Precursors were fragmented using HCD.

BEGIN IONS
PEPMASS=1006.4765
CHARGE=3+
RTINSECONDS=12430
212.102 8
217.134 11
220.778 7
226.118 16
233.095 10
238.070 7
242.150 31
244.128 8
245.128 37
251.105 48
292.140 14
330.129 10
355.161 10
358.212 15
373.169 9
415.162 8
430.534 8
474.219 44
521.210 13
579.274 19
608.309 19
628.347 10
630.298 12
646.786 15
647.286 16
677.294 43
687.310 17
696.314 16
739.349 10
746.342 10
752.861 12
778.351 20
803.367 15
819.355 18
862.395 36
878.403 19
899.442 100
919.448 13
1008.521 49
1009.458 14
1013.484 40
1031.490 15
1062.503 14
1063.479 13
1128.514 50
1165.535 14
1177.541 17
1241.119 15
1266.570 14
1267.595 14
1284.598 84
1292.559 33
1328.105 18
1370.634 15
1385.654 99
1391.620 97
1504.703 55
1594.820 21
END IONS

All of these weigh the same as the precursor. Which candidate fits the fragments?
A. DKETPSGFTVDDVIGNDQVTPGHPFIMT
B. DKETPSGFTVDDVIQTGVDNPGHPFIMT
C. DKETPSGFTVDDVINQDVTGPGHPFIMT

B (DKETPSGFTVDDVIQTGVDNPGHPFIMT). b and y ions matched: 16 for A, 19 for B and 16 for C.

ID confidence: very strong, 99%
What each peak is: y2 (251.105) | y5 (608.309) | y8 (899.442) | y9 (1013.484) | y10 (1128.514) | y12 (1284.598) | y13 (1385.654) | b2 (244.128) | b3 (373.169) | b4 (474.219) | b8 (862.395) | b10 (1062.503) | b11 (1177.541) | b12 (1292.559) | b12++ (646.786) | b13 (1391.620) | b13++ (696.314) | b14 (1504.703) | b14++ (752.861) | y2-H2O (233.095) | y12-H2O (1266.570) | y12-NH3 (1267.595) | b2-H2O (226.118) | b3-H2O (355.161) | b13-H2O++ (687.310) | internal-NP (212.102) | internal-PF-CO (217.134) | internal-IQ (242.150) | internal-PF (245.128) | internal-PGH (292.140) | internal-VDD (330.129) | internal-PFI (358.212) | b12++ iso1 (647.286)